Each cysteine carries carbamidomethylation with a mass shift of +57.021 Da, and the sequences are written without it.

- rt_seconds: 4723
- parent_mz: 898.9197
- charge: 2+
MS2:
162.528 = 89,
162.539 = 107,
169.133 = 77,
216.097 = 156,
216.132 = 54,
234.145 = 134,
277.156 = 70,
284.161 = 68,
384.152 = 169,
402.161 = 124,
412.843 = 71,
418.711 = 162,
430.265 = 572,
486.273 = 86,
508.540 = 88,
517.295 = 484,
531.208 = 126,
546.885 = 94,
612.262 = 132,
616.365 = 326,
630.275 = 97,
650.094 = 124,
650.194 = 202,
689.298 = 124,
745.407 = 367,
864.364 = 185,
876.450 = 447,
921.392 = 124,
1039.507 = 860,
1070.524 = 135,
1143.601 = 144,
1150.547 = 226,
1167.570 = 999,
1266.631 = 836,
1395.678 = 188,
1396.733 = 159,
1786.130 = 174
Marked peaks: 234.15 is y2+, 430.27 is y4+, 517.30 is y5+, 616.37 is y6+, 745.41 is y7+, 876.45 is y8+, 1039.51 is y9+, 1167.57 is y10+, 1266.63 is y11+, 1395.68 is y12+, 216.10 is b3+, 402.16 is b5+, 531.21 is b6+, 630.28 is b7+, 921.39 is b9+, 216.13 is y2-H2O+, 1150.55 is y10-NH3+, 384.15 is b5-H2O+, 612.26 is b7-H2O+, 284.16 is int. VSP
Proposed peptides: {"SGAADEVQYMEVSPVSK": "99%"}
Molecular formula: C76H121N19O29S | Calculated mass: 1795.8298 Da | Mass error: -2.8 ppm | Cleavages seen: 11 of 16 | Neutral mass: 1795.825 Da | Order taken from the database: S1-A3, A4-D5, P14-V15, S16-K17

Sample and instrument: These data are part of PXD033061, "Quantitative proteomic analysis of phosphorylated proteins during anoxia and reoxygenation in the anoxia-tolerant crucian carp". Species of origin: Carassius carassius. The sample: material: brain; extract: phosphopeptides (TiO2 enrichment). The digestion used trypsin. Instrument = Q Exactive.